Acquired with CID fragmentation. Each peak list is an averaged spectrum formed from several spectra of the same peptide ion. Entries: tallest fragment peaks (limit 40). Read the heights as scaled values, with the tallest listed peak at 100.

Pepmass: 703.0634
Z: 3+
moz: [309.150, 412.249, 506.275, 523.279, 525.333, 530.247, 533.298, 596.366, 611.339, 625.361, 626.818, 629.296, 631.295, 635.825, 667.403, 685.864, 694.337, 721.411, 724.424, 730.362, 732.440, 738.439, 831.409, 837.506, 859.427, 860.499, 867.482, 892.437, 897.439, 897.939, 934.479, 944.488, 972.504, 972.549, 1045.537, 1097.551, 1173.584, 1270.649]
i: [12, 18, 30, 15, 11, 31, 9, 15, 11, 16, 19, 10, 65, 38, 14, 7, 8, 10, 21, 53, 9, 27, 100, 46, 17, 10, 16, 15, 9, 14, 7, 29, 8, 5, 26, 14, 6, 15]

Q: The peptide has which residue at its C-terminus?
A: Arginine (R).

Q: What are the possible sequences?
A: ILGQLAAAVPQTLTVTPEER
ID confidence: 99%
Lower-ranked matches: -

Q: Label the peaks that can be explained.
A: y7 = 831.409, y5 = 631.295, y6 = 730.362, b9 = 837.506, y11^2 = 635.825, y4 = 530.247, y8 = 944.488, b8 = 738.439, y9 = 1045.537, y11-H2O^2 = 626.818, b4 = 412.249, b6 = 596.366, y11 = 1270.649, b7 = 667.403, b5 = 525.333, b8-NH3 = 721.411, y10 = 1173.584

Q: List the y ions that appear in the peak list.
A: y4, y5, y6, y7, y8, y9, y10 and y11.

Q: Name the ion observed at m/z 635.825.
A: m/z 635.825 is labelled y11^2, which refers to the last 11 residues (PQTLTVTPEER), charge 2+.

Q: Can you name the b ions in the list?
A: b4, b5, b6, b7, b8 and b9.

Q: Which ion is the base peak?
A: The ion y7 accounts for m/z 831.409: the last 7 residues (TVTPEER), charge 1+.